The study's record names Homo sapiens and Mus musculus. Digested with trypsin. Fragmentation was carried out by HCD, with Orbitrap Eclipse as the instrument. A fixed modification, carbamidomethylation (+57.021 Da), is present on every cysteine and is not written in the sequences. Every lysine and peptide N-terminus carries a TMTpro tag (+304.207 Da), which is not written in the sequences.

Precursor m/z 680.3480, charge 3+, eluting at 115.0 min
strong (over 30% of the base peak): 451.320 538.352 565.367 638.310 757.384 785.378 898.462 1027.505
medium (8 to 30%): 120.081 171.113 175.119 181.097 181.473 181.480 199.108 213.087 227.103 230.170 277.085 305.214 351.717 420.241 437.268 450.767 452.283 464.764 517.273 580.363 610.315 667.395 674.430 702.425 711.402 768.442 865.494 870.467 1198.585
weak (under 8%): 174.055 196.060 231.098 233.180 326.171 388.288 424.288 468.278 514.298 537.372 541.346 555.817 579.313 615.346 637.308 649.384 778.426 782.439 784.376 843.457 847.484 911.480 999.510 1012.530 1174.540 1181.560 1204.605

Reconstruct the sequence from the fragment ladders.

The precursor's neutral mass is 2038.022 Da, given m/z 680.3480 and charge 3+.

Reading from the C-terminal end, the y series starts at water plus a proton (19.018):
y1 451.320: +432.302 = K(+304.21)
y2 538.352: +87.032 = S
y3 667.395: +129.043 = E
y4 768.442: +101.047 = T
y5 865.494: +97.052 = P
y6 1012.530: +147.036 = M(+15.99)
Taking the last y ion from MH+ leaves 1026.50 = a gap of unknown composition

b-ion series, N-terminus onward, starting at 1.007 (a proton):
b1 420.241: +419.234 = D with the terminal +304.21
b? 638.310: +218.069 = possibly A + M(+15.99), or M + S
b? 785.378: +147.068 = F
b? 898.462: +113.084 = L/I
b? 1027.505: +129.043 = E
b? 1174.540: +147.035 = M(+15.99)

These steps get as far as D[218.069 Da]FLEM[+15.9949]PTESK, leaving the gaps open. Mass does not tell L from I, so L stands for either.

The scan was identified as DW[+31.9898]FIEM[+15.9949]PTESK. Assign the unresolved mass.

218.069: W[+31.9898], 218.069 by calculation
Total: 2038.021 Da calculated, 2038.022 Da from the precursor.

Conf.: 90%
Interpreted peaks: b3 at 785.378; b2 at 638.310; a3 at 757.384; y2 at 538.352; b5 at 1027.505; b4 at 898.462; y1 at 451.320; y5 at 865.494; imm. F at 120.081; y3 at 667.395; y4 at 768.442; a4 at 870.467; PT internal at 199.108; tag ion at 305.214; PT-28 internal at 171.113; b1 at 420.241; PT-18 internal at 181.097; TE-18 internal at 213.087; a2 at 610.315; EM[+15.9949] internal at 277.085; y6 at 1012.530; a5 at 999.510; y3-18 at 649.384; y5-18 at 847.484; b6 at 1174.540; TE internal at 231.098